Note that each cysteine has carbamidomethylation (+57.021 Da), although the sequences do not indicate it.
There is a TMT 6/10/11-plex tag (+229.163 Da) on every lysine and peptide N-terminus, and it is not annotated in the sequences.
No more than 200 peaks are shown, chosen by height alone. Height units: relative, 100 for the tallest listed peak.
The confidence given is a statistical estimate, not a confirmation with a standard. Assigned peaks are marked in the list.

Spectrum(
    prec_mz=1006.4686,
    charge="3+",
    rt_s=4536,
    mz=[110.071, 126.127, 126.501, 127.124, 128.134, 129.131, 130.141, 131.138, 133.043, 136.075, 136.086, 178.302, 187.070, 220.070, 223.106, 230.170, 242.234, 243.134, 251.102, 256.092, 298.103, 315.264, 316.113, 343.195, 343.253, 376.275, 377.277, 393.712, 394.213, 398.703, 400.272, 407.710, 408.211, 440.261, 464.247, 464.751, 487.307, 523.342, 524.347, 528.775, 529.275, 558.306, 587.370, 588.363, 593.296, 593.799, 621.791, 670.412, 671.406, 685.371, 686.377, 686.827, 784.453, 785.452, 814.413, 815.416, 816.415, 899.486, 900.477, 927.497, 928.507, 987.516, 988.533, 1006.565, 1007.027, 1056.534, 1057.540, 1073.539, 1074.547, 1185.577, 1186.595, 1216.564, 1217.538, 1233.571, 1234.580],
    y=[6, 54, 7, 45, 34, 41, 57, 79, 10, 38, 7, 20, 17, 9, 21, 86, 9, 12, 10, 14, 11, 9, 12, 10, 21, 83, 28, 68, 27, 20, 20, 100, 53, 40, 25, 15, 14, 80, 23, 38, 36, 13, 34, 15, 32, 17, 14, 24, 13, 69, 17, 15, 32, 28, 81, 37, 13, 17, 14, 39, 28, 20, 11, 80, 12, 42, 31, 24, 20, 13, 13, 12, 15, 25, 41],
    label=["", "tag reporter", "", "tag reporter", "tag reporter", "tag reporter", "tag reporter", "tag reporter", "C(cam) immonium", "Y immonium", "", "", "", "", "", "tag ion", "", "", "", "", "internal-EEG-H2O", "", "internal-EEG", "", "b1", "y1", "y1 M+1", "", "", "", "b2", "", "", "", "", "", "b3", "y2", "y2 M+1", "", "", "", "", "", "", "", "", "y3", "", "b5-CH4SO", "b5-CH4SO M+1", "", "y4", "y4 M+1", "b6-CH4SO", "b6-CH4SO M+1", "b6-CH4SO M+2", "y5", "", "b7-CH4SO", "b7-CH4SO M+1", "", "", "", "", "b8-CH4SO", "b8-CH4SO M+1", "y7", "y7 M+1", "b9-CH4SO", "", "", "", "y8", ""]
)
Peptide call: IGSM[Oxidation]DELEEGESYVCSSDNFFK
Assignment confidence: high, 90%
Chemical formula: C124[13C]8H199N27[15N]2O47S2 | Calculated mass: 3016.3724 Da | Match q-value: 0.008 | Stretches of unproven order: M4-V14

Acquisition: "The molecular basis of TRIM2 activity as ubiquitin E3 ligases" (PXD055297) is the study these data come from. Organisms in this study: Homo sapiens and Mus musculus. Experimental condition: method: TMT isobaric labelling, high pH reversed-phase fractionation, nanoLC-MS/MS DDA; fraction: fraction 10. Proteins were subjected to digestion with trypsin. MS/MS fragmentation: HCD.